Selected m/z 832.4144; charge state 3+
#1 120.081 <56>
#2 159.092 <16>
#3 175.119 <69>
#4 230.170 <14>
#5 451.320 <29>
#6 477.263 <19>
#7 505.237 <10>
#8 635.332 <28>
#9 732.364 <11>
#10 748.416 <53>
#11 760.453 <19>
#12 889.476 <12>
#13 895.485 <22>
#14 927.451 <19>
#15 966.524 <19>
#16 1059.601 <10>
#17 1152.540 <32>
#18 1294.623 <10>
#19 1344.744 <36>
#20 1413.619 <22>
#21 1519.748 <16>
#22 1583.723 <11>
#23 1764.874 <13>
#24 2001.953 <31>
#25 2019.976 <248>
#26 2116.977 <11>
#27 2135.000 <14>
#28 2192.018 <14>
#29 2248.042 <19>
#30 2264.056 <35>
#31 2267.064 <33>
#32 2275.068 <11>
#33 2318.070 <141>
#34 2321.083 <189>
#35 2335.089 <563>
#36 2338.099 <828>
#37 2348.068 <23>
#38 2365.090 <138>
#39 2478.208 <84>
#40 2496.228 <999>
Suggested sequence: none found

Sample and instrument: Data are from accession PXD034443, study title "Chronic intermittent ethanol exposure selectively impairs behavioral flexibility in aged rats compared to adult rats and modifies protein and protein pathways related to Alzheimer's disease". The sample derives from Rattus norvegicus. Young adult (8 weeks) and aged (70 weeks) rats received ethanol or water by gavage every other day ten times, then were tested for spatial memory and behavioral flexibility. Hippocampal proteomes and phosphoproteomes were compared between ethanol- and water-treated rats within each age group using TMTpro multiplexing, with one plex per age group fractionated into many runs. Conditions of this sample: material: hippocampus; time: aged (70 weeks old at start); tmt mix: ethanol gavage and water gavage rats; fraction: 12. Peptides were produced with trypsin as the protease. Spectra were acquired on Q Exactive HF.